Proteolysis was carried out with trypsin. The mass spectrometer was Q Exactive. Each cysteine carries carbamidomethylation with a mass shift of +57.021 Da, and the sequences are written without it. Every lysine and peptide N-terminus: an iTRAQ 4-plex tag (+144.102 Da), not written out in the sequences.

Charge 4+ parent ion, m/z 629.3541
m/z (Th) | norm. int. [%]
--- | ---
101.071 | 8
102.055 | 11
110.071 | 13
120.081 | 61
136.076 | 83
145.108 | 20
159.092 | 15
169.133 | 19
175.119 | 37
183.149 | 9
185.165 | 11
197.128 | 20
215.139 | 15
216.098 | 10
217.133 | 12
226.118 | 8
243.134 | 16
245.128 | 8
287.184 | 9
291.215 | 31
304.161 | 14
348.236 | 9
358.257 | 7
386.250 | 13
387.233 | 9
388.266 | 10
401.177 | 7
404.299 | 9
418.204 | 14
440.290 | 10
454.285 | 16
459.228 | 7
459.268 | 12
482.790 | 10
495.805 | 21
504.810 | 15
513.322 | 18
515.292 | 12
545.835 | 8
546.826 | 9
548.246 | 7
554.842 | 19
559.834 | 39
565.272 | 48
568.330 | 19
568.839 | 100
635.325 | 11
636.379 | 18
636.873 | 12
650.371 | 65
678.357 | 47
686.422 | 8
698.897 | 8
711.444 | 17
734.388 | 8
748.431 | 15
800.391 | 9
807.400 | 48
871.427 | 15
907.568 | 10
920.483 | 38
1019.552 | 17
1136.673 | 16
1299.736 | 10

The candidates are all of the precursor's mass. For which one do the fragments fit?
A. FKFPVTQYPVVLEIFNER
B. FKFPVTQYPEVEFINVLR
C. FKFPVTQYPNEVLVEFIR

FKFPVTQYPVVLEIFNER, option A. Per candidate, the matched b and y ions number 18 for A, 10 for B and 10 for C.

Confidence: confident
Assigned peaks: 175.119: y1, 304.161: y2, 418.204: y3, 565.272: y4, 678.357: y5, 807.400: y6, 920.483: y7, 1019.552: y8, 711.444: b3, 907.568: b5, 454.285: b5^2, 504.810: b6^2, 1136.673: b7, 568.839: b7^2, 1299.736: b8, 650.371: b8^2, 698.897: b9^2, 748.431: b10^2, 401.177: y3-NH3, 548.246: y4-NH3, 495.805: b6-H2O^2, 559.834: b7-H2O^2, 169.133: internal PV-CO, 197.128: internal PV, 215.139: internal LE-CO, 217.133: internal FP-CO, 243.134: internal LE, 245.128: internal FP, 101.071: imm(Q), 102.055: imm(E), 120.081: imm(F), 136.076: imm(Y), 145.108: intact tag